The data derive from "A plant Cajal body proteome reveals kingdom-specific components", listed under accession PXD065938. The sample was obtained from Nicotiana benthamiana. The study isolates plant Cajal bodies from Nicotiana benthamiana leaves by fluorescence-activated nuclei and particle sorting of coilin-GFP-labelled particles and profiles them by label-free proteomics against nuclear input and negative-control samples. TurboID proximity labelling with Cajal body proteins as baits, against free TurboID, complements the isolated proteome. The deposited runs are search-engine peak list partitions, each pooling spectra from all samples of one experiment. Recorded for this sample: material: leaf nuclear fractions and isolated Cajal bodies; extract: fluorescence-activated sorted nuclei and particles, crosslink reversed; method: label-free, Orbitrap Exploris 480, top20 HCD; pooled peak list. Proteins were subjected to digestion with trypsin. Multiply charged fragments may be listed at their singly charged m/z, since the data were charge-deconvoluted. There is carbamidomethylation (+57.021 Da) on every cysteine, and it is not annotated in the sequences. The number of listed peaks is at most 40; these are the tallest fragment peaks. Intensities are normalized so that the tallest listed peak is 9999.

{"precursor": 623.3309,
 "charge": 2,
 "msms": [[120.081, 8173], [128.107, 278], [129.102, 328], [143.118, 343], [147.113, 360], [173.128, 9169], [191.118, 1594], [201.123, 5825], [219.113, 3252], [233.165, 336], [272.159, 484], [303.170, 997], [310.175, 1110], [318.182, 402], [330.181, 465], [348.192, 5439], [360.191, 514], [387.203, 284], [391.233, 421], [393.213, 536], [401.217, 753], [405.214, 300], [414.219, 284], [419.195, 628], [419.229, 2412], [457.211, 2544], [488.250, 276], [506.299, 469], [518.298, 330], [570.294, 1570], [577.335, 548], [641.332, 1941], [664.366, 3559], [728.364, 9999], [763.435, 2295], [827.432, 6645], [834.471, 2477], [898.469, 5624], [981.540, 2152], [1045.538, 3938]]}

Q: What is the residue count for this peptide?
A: Residues: 11.

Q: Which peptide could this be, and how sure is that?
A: SLFAVSAIM[Oxidation]YK
Chance of being right: 99%

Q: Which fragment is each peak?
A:
728.364	y6
173.128	a2
120.081	F immonium
827.432	y7
201.123	b2
898.469	y8
348.192	b3
1045.538	y9
664.366	y6-CH4SO
219.113	FA internal
457.211	y3
834.471	y8-CH4SO
419.229	b4
763.435	y7-CH4SO
981.540	y9-CH4SO
641.332	y5
191.118	FA-CO internal
570.294	y4
310.175	y2
401.217	b4-H2O
419.195	SAIM[Oxidation] internal
577.335	y5-CH4SO
393.213	y3-CH4SO
272.159	SAI internal
506.299	y4-CH4SO
330.181	b3-H2O
391.233	a4
318.182	FAV internal
147.113	y1
518.298	b5
129.102	y1-H2O
405.214	y7-H2O++
414.219	y7++

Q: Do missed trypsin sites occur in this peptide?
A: Missed cleavages: none.

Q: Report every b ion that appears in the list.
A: b2, b3, b4 and b5.